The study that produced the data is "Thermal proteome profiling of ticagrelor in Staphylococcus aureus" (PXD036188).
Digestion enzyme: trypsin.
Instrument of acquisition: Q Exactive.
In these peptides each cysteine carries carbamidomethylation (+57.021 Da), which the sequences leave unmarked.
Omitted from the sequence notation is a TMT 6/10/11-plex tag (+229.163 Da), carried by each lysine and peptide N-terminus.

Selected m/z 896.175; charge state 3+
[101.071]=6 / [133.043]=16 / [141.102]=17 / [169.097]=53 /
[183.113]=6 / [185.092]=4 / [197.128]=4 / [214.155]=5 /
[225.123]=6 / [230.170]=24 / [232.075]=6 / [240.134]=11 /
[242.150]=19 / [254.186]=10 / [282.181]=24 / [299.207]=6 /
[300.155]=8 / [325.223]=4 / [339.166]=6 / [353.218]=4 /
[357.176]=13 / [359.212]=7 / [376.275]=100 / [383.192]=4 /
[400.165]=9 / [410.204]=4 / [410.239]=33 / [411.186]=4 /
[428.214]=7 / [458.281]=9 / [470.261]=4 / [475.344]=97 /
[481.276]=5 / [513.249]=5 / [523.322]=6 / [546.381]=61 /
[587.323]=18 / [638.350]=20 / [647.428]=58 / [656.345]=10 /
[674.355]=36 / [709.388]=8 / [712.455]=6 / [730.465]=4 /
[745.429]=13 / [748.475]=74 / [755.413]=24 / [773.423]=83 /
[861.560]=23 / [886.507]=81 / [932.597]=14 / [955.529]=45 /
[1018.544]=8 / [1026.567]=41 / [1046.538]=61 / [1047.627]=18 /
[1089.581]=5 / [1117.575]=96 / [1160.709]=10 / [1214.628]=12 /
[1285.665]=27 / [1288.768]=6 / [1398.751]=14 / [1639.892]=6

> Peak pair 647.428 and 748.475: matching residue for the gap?
Taking the difference yields 101.047, in agreement with threonine (T), residue mass 101.048.

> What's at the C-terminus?
Lysine [K].

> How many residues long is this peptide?
21 residues in total.

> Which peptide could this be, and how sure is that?
EVESVICAPAIQLDALTTAVK
Probability correct: 99%

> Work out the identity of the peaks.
[(376.275, "y1"), (475.344, "y2"), (1117.575, "b8"), (773.423, "b5"), (886.507, "b6"), (748.475, "y5"), (546.381, "y3"), (1046.538, "b7"), (647.428, "y4"), (169.097, "internal AP"), (674.355, "b4"), (410.239, "internal PAIQ"), (1285.665, "b10"), (755.413, "b5-H2O"), (230.170, "cleaved tag"), (282.181, "internal PAI"), (861.560, "y6"), (638.350, "internal PAIQLD"), (242.150, "internal IQ"), (587.323, "b3"), (1047.627, "y8"), (141.102, "internal AP-CO"), (133.043, "C(cam) immonium"), (932.597, "y7"), (1398.751, "b11"), (357.176, "internal QLD"), (745.429, "a5"), (1214.628, "b9"), (240.134, "internal APA"), (1160.709, "y9"), (656.345, "b4-H2O"), (400.165, "internal CAPA"), (458.281, "b2"), (1018.544, "a7"), (300.155, "internal LDA"), (428.214, "internal QLDA"), (359.212, "b1"), (232.075, "internal CA"), (1288.768, "y10"), (1639.892, "b13"), (101.071, "Q immonium"), (523.322, "internal PAIQL"), (1089.581, "a8"), (214.155, "internal IQ-CO"), (470.261, "internal IQLD"), (353.218, "internal APAI"), (730.465, "y5-H2O")]

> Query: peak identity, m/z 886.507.
The ion observed at m/z 886.507 is b6. It represents the first 6 residues (EVESVI), charge 1+.

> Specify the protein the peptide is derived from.
Triosephosphate isomerase (tpiA, P68823), residues 34 to 54 (shared; other genes: 1).